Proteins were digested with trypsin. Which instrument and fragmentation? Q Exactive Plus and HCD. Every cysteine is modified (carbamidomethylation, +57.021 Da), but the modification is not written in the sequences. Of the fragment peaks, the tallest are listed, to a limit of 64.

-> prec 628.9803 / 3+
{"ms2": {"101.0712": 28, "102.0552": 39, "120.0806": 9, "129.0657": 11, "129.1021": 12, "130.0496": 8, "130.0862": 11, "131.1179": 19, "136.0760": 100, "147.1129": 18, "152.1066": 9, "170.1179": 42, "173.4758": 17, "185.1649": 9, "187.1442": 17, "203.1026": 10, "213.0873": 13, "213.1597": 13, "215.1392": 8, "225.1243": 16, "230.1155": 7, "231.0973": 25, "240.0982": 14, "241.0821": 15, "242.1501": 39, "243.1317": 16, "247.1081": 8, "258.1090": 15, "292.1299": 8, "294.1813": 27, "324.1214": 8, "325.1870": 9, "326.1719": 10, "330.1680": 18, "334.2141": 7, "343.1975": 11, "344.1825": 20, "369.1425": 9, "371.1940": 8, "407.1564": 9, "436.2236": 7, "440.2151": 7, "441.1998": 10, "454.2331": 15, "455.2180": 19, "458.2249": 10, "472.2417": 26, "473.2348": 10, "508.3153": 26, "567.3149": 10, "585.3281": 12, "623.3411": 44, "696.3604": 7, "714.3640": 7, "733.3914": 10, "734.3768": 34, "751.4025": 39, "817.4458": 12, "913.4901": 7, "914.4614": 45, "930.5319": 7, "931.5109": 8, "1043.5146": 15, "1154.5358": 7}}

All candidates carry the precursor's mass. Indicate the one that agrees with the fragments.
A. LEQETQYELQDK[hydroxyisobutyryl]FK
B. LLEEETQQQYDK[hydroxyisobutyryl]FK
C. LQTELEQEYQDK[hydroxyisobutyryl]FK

C, which is LQTELEQEYQDK[hydroxyisobutyryl]FK. Looking at matched b and y ions, we get 7 for A, 5 for B and 12 for C.

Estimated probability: 90%
Peaks accounted for: 136.08 -> Y immonium | 914.46 -> y6+ | 623.34 -> y4+ | 751.40 -> y5+ | 102.06 -> E immonium | 242.15 -> b2+ | 734.38 -> y5-NH3+ | 101.07 -> Q immonium | 294.18 -> y2+ | 472.24 -> b4+ | 508.32 -> y3+ | 231.10 -> int. TE | 344.18 -> int. TEL | 455.22 -> b4-NH3+ | 147.11 -> y1+ | 330.17 -> int. DK[hydroxyisobutyryl] | 225.12 -> b2-NH3+ | 454.23 -> b4-H2O+ | 258.11 -> int. EQ | 1043.51 -> y7+ | 240.10 -> int. EQ-H2O | 213.09 -> int. TE-H2O | 129.10 -> y1-H2O+ | 585.33 -> b5+ | 130.09 -> y1-NH3+ | 343.20 -> b3+ | 203.10 -> int. TE-CO | 326.17 -> b3-NH3+ | 458.22 -> int. QDK[hydroxyisobutyryl] | 733.39 -> y5-H2O+ | 567.31 -> b5-H2O+ | 325.19 -> b3-H2O+ | 120.08 -> F immonium | 407.16 -> int. YQD | 292.13 -> int. YQ | 371.19 -> int. LEQ | 714.36 -> b6+ | 696.36 -> b6-H2O+ | 230.12 -> int. QT | 1154.54 -> y8-NH3+